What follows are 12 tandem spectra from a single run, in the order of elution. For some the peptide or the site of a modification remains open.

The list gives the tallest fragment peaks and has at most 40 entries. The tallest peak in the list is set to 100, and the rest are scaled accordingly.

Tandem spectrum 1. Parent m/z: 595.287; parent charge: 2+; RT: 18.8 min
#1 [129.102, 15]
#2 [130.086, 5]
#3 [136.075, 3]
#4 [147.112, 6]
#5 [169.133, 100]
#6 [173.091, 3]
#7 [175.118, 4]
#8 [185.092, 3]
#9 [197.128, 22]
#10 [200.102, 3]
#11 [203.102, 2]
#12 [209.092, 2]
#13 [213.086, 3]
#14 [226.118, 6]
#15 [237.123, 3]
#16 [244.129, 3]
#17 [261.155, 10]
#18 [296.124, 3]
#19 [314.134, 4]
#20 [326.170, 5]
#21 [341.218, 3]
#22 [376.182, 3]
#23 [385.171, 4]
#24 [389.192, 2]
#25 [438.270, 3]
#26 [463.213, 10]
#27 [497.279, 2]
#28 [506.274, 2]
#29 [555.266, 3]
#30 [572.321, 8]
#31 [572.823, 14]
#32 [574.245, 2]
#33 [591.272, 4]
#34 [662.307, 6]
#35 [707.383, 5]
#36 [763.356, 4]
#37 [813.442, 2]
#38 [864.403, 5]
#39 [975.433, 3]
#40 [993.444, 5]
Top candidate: [+26.0157]-AVETTAQSDNK
How sure: highly likely
Lower-ranked matches: none close
Identified fragments:
m/z 129.102: y(1)-H2O+
m/z 130.086: y(1)-NH3+
m/z 147.112: y(1)+
m/z 169.133: a(2)+
m/z 173.091: int TA
m/z 185.092: int TT-H2O
m/z 197.128: b(2)+
m/z 200.102: int AQ
m/z 203.102: int TT
m/z 244.129: y(2)-NH3+
m/z 261.155: y(2)+
m/z 326.170: b(3)+
m/z 376.182: y(3)+
m/z 463.213: y(4)+
m/z 574.245: y(5)-NH3+
m/z 591.272: y(5)+
m/z 662.307: y(6)+
m/z 763.356: y(7)+
m/z 864.403: y(8)+
m/z 975.433: y(9)-H2O+
m/z 993.444: y(9)+

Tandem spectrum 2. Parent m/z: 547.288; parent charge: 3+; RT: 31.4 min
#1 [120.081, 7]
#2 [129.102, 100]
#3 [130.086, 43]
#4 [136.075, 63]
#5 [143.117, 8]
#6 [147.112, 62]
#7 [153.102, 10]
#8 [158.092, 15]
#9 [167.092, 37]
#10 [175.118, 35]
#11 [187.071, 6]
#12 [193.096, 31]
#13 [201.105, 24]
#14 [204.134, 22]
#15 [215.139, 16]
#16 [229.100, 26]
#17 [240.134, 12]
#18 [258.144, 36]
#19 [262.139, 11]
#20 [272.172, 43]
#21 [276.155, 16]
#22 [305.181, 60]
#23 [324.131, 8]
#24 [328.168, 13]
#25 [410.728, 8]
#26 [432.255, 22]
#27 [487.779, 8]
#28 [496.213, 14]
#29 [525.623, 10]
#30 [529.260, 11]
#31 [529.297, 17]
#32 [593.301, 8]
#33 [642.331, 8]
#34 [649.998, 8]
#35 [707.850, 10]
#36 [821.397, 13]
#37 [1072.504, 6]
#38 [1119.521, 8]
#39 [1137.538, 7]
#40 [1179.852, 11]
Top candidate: KPMVLGH[+57.0215]EASGTVEK
How sure: less likely
Lower-ranked matches: none close
Identified fragments:
m/z 129.102: y(1)-H2O+
m/z 130.086: y(1)-NH3+
m/z 147.112: y(1)+
m/z 258.144: y(2)-H2O+
m/z 276.155: y(2)+
m/z 328.168: int PMV
m/z 410.728: b(7)++
m/z 642.331: y(12)++
m/z 707.850: y(13)++

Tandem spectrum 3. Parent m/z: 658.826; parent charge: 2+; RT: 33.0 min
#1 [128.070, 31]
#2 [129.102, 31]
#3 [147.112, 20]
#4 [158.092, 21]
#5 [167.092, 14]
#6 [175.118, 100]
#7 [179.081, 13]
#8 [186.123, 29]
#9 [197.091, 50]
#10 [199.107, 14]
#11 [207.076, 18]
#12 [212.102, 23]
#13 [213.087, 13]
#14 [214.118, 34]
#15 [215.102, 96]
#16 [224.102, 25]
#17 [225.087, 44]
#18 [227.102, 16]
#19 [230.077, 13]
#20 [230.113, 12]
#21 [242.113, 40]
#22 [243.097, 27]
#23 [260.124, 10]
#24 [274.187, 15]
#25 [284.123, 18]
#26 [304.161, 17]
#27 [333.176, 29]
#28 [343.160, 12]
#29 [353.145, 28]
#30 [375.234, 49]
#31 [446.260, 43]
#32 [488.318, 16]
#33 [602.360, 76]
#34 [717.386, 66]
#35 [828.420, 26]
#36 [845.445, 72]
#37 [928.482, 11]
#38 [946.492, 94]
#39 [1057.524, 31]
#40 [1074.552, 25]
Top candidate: [+26.0157]-ESQTQDNITVR
How sure: highly likely
Lower-ranked matches: none close
Identified fragments:
m/z 128.070: a(1)+
m/z 158.092: y(1)-NH3+
m/z 175.118: y(1)+
m/z 212.102: int QT-H2O
m/z 215.102: a(2)+
m/z 225.087: b(2)-H2O+
m/z 230.077: int DN
m/z 230.113: int QT
m/z 243.097: b(2)+
m/z 274.187: y(2)+
m/z 343.160: a(3)+
m/z 353.145: b(3)-H2O+
m/z 375.234: y(3)+
m/z 488.318: y(4)+
m/z 602.360: y(5)+
m/z 717.386: y(6)+
m/z 828.420: y(7)-NH3+
m/z 845.445: y(7)+
m/z 928.482: y(8)-H2O+
m/z 946.492: y(8)+
m/z 1057.524: y(9)-NH3+
m/z 1074.552: y(9)+

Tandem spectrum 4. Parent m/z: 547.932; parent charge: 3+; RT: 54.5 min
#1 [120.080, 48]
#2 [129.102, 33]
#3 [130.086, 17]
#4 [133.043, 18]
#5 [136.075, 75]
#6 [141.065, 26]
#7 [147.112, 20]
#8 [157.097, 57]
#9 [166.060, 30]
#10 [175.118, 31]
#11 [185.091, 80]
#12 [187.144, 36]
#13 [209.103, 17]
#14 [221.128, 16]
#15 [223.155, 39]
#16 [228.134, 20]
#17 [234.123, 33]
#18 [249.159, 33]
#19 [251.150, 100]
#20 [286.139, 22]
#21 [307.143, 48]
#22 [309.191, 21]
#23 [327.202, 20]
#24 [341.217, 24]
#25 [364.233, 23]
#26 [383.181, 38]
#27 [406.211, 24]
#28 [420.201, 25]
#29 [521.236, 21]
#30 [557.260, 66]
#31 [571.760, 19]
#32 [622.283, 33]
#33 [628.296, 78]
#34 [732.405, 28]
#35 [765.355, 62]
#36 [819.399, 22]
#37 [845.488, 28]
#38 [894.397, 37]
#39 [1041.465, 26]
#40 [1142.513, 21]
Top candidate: [+26.0157]-TGTITTFEHAHNMR
How sure: more likely than not
Lower-ranked matches: none close
Identified fragments:
m/z 120.080: imm(F)
m/z 157.097: a(2)+
m/z 175.118: y(1)+
m/z 185.091: b(2)+
m/z 209.103: int HA
m/z 286.139: b(3)+
m/z 383.181: y(6)++
m/z 420.201: y(3)+
m/z 521.236: y(8)++
m/z 557.260: y(4)+
m/z 571.760: y(9)++
m/z 622.283: y(10)++
m/z 628.296: y(5)+
m/z 765.355: y(6)+
m/z 894.397: y(7)+
m/z 1041.465: y(8)+
m/z 1142.513: y(9)+

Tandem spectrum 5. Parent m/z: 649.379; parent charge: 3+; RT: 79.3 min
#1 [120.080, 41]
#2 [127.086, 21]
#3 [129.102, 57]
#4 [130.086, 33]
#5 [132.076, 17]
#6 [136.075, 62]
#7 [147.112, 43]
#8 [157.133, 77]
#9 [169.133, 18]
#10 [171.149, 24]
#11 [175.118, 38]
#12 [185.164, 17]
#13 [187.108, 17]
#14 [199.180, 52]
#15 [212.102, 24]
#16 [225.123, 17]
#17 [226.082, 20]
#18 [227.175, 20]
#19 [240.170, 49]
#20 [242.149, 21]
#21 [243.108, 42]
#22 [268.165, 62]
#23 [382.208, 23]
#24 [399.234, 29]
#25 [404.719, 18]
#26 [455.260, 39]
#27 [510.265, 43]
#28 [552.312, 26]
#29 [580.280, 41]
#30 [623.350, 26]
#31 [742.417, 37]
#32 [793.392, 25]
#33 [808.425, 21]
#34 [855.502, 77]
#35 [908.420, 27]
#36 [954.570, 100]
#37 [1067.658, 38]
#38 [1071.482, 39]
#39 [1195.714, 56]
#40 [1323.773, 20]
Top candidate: [+26.0157]-LQNQLQGAIVIERPNVK
How sure: highly likely
Lower-ranked matches: none close
Identified fragments:
m/z 129.102: y(1)-H2O+
m/z 130.086: y(1)-NH3+
m/z 147.112: y(1)+
m/z 212.102: int PN
m/z 240.170: a(2)+
m/z 242.149: int QL
m/z 243.108: int QN
m/z 268.165: b(2)+
m/z 382.208: b(3)+
m/z 399.234: int IER
m/z 510.265: b(4)+
m/z 623.350: b(5)+
m/z 742.417: y(6)+
m/z 808.425: b(7)+
m/z 855.502: y(7)+
m/z 954.570: y(8)+
m/z 1067.658: y(9)+
m/z 1195.714: y(11)+
m/z 1323.773: y(12)+

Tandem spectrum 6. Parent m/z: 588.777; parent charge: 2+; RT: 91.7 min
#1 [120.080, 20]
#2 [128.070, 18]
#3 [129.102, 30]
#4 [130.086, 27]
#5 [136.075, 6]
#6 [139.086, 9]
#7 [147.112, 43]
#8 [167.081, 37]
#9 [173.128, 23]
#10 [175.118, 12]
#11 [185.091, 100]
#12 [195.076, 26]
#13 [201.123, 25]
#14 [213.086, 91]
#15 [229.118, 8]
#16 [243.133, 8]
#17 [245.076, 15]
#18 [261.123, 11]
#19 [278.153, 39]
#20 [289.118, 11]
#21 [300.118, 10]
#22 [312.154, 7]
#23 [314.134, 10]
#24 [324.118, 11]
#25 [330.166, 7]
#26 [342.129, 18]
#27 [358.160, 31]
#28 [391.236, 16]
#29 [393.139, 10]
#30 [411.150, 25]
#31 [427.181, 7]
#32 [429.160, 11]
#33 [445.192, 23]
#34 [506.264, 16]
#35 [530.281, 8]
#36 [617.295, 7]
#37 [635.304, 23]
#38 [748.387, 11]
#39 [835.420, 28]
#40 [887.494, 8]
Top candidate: [+26.0157]-EGESLEDLMK
How sure: highly likely
Lower-ranked matches: none close
Identified fragments:
m/z 128.070: a(1)+
m/z 129.102: y(1)-H2O+
m/z 130.086: y(1)-NH3+
m/z 147.112: y(1)+
m/z 173.128: int SL-CO
m/z 185.091: a(2)+
m/z 195.076: b(2)-H2O+
m/z 201.123: int SL
m/z 213.086: b(2)+
m/z 229.118: int DL
m/z 243.133: int LE
m/z 245.076: int ED
m/z 261.123: y(2)-NH3+
m/z 278.153: y(2)+
m/z 312.154: int ESL-H2O
m/z 314.134: a(3)+
m/z 324.118: b(3)-H2O+
m/z 330.166: int ESL
m/z 342.129: b(3)+
m/z 358.160: int LED
m/z 391.236: y(3)+
m/z 411.150: b(4)-H2O+
m/z 429.160: b(4)+
m/z 445.192: int SLED
m/z 506.264: y(4)+
m/z 617.295: y(5)-H2O+
m/z 635.304: y(5)+
m/z 748.387: y(6)+
m/z 835.420: y(7)+

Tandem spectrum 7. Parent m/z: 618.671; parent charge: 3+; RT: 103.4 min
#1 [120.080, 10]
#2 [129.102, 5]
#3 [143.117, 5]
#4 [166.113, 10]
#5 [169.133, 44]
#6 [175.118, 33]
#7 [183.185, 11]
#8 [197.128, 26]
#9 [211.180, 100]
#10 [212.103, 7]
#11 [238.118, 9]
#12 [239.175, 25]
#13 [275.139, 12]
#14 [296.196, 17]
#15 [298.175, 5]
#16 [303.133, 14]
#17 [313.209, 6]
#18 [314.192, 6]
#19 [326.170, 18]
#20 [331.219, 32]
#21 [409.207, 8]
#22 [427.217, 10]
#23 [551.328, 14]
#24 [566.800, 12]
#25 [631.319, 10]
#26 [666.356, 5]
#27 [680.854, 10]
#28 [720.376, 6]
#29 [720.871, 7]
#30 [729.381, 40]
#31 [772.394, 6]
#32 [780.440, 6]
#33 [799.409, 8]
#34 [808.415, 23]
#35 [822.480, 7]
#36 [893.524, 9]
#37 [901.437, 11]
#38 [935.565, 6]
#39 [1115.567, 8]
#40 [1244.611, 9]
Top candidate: [+26.0157]-VLGTPVETIELTEDRR
How sure: highly likely
Lower-ranked matches: none close
Identified fragments:
m/z 166.113: y(2)++
m/z 169.133: int PV-CO
m/z 175.118: y(1)+
m/z 197.128: int PV
m/z 211.180: a(2)+
m/z 239.175: b(2)+
m/z 296.196: b(3)+
m/z 298.175: int TPV
m/z 313.209: y(2)-H2O+
m/z 314.192: y(2)-NH3+
m/z 326.170: int PVE
m/z 331.219: y(2)+
m/z 427.217: int TPVE
m/z 566.800: y(9)++
m/z 631.319: y(10)++
m/z 680.854: y(11)++
m/z 720.376: y(12)-H2O++
m/z 720.871: y(12)-NH3++
m/z 729.381: y(12)++
m/z 772.394: y(6)-NH3+
m/z 799.409: y(14)-H2O++
m/z 808.415: y(14)++
m/z 901.437: y(7)-NH3+
m/z 1115.567: y(9)-NH3+
m/z 1244.611: y(10)-NH3+

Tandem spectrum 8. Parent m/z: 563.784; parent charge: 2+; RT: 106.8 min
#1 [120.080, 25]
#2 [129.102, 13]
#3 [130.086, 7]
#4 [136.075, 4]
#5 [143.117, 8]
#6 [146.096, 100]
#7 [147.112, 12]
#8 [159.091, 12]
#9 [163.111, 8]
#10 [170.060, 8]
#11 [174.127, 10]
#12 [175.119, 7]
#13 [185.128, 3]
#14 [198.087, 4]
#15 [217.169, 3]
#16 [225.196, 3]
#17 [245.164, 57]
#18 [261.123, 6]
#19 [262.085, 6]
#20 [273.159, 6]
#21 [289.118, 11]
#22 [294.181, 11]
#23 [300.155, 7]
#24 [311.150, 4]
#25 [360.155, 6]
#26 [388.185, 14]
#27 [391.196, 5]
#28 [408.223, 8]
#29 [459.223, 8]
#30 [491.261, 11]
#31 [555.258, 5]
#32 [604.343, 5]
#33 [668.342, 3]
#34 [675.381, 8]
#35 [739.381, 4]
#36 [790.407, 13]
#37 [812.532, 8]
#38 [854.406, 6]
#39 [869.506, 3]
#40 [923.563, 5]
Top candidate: [+26.0157]-VFDAIM[+15.9949]NFK
How sure: highly likely
Lower-ranked matches: none close
Identified fragments:
m/z 120.080: imm(F)
m/z 129.102: y(1)-H2O+
m/z 130.086: y(1)-NH3+
m/z 147.112: y(1)+
m/z 245.164: a(2)+
m/z 273.159: b(2)+
m/z 294.181: y(2)+
m/z 300.155: int DAI
m/z 388.185: b(3)+
m/z 391.196: y(3)-NH3+
m/z 408.223: y(3)+
m/z 459.223: b(4)+
m/z 491.261: y(4)-CH4SO+
m/z 555.258: y(4)+
m/z 604.343: y(5)-CH4SO+
m/z 668.342: y(5)+
m/z 675.381: y(6)-CH4SO+
m/z 739.381: y(6)+
m/z 790.407: y(7)-CH4SO+
m/z 854.406: y(7)+

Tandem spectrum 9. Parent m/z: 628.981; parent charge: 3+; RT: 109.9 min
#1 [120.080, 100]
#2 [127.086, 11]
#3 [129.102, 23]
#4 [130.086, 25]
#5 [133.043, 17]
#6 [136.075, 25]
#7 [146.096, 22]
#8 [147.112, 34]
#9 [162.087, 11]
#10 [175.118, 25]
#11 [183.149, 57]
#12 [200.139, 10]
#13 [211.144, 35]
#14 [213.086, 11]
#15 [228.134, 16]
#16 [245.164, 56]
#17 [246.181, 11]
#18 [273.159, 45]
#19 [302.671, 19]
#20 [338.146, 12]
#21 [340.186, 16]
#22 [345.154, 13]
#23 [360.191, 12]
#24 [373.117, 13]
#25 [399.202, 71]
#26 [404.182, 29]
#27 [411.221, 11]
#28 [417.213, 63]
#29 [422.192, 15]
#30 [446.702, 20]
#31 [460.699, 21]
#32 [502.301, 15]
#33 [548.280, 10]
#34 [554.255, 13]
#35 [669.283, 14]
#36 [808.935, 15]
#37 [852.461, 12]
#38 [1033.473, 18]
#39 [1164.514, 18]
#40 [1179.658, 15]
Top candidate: [+26.0157]-LAEAHPDC[+57.0215]LMLNFTVK
How sure: highly likely
Lower-ranked matches: none close
Identified fragments:
m/z 120.080: imm(F)
m/z 129.102: y(1)-H2O+
m/z 130.086: y(1)-NH3+
m/z 133.043: imm(C(cam))
m/z 147.112: y(1)+
m/z 183.149: a(2)+
m/z 211.144: b(2)+
m/z 246.181: y(2)+
m/z 338.146: int EAH
m/z 340.186: b(3)+
m/z 373.117: int PDC[+57.0215]
m/z 411.221: b(4)+
m/z 460.699: b(8)++
m/z 548.280: b(5)+
m/z 852.461: y(7)+
m/z 1033.473: b(9)+
m/z 1164.514: b(10)+

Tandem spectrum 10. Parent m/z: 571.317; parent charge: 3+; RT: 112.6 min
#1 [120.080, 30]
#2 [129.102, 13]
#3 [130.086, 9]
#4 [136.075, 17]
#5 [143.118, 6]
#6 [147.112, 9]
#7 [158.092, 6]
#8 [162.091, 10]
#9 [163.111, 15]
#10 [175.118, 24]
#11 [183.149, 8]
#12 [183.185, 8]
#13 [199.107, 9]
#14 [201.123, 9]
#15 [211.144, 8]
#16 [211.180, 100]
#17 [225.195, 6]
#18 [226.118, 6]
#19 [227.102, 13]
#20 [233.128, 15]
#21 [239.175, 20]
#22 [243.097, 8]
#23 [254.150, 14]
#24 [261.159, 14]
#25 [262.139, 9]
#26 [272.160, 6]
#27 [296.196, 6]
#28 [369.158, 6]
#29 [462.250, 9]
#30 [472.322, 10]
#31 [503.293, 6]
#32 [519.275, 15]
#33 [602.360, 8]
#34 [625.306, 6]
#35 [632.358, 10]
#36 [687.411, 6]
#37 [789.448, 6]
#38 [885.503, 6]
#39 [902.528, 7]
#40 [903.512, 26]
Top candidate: [+26.0157]-HNIAYFPQIVSVAAR
How sure: about even
Lower-ranked matches: none close
Identified fragments:
m/z 120.080: imm(F)
m/z 136.075: imm(Y)
m/z 158.092: y(1)-NH3+
m/z 175.118: y(1)+
m/z 503.293: y(5)+
m/z 602.360: y(6)+
m/z 625.306: b(5)+

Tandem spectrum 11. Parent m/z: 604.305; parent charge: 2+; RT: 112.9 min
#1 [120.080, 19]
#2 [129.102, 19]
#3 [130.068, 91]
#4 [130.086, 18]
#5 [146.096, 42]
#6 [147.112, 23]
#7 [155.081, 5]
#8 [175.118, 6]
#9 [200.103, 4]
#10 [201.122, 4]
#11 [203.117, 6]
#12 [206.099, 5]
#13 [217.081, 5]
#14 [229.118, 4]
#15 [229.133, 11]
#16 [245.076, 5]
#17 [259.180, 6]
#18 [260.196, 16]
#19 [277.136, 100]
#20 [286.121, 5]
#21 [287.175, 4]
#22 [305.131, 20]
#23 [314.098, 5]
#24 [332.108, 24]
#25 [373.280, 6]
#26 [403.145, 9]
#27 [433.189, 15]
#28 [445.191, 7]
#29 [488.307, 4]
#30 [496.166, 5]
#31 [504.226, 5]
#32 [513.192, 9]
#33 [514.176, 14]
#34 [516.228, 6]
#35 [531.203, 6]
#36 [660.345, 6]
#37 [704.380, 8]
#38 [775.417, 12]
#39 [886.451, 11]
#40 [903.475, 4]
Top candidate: [+26.0157]-FMQASEDLLK
How sure: highly likely
Lower-ranked matches: none close
Identified fragments:
m/z 120.080: imm(F)
m/z 129.102: y(1)-H2O+
m/z 130.086: y(1)-NH3+
m/z 146.096: a(1)+
m/z 147.112: y(1)+
m/z 200.103: int QA
m/z 201.122: int DL-CO
m/z 217.081: int SE
m/z 229.118: int DL
m/z 245.076: int ED
m/z 260.196: y(2)+
m/z 277.136: a(2)+
m/z 305.131: b(2)+
m/z 314.098: int SED-H2O
m/z 332.108: int SED
m/z 373.280: y(3)+
m/z 403.145: int ASED
m/z 433.189: b(3)+
m/z 445.191: int SEDL
m/z 488.307: y(4)+
m/z 504.226: b(4)+
m/z 704.380: y(6)+
m/z 775.417: y(7)+
m/z 886.451: y(8)-NH3+
m/z 903.475: y(8)+

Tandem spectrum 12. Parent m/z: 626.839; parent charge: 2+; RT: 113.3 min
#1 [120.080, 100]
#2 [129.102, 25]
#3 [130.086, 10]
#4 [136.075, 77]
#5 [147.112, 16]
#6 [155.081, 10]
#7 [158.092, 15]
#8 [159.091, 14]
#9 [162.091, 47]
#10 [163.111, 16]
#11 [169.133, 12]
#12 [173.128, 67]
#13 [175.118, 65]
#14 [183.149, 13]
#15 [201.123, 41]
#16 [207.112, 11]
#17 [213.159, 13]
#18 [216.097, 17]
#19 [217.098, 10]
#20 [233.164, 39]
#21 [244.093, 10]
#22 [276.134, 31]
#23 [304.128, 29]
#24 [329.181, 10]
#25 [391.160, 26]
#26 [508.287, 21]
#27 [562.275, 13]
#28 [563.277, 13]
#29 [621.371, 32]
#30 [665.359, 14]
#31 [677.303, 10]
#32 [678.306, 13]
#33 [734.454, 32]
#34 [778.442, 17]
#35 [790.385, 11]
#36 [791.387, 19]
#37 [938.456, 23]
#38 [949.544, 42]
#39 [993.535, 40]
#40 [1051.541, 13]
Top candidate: [+26.0157]-YNSQLLSFVR
How sure: highly likely
Lower-ranked matches: none close
Identified fragments:
m/z 120.080: imm(F)
m/z 136.075: imm(Y)
m/z 158.092: y(1)-NH3+
m/z 162.091: a(1)+
m/z 173.128: int LS-CO
m/z 175.118: y(1)+
m/z 201.123: int LS
m/z 216.097: int SQ
m/z 276.134: a(2)+
m/z 304.128: b(2)+
m/z 329.181: int SQL
m/z 391.160: b(3)+
m/z 508.287: y(4)+
m/z 621.371: y(5)+
m/z 734.454: y(6)+
m/z 949.544: y(8)+

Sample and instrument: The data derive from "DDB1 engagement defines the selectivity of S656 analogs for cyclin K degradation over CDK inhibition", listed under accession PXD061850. Sample species: Homo sapiens. Sample details: strain: OCI-AML5; material: cells. The peptides result from digestion with trypsin. The instrument was Q Exactive HF, and the fragmentation method was HCD.